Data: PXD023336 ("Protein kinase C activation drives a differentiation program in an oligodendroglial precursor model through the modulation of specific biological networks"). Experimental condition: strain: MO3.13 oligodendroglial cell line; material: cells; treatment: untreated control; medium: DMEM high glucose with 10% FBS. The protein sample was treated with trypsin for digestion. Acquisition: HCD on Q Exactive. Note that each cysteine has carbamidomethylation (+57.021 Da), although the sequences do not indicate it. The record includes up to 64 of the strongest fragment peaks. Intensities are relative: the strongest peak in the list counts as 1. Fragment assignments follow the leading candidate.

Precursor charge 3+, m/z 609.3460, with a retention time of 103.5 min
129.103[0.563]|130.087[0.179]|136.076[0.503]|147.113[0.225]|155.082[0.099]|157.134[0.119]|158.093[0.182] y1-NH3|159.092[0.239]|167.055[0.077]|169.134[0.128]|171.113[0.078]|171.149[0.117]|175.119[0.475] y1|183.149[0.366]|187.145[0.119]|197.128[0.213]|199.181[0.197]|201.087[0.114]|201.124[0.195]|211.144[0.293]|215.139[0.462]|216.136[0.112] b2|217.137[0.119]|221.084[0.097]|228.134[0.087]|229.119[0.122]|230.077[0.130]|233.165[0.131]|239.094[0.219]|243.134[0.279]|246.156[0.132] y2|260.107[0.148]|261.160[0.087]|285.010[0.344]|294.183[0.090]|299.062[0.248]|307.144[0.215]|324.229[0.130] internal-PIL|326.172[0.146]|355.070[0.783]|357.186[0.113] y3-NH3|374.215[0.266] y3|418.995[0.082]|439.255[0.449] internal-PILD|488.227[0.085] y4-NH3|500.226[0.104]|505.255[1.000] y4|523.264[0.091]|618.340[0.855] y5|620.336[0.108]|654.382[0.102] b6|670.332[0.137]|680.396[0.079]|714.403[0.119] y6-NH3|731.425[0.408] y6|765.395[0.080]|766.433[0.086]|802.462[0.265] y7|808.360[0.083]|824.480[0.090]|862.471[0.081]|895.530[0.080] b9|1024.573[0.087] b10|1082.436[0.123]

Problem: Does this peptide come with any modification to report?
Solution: No.

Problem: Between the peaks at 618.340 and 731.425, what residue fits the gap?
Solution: Subtraction gives 113.085, which matches the residue mass of leucine or isoleucine (L/I) (113.084).

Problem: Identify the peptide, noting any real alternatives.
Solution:
* SKPILDLGAEALIMQAR (prob. 98%)

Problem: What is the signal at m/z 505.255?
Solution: m/z: 505.255 | Ion: y4 | Description: the last 4 residues (MQAR), charge 1+

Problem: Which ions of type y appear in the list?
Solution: y1, y2, y3, y4, y5, y6 and y7.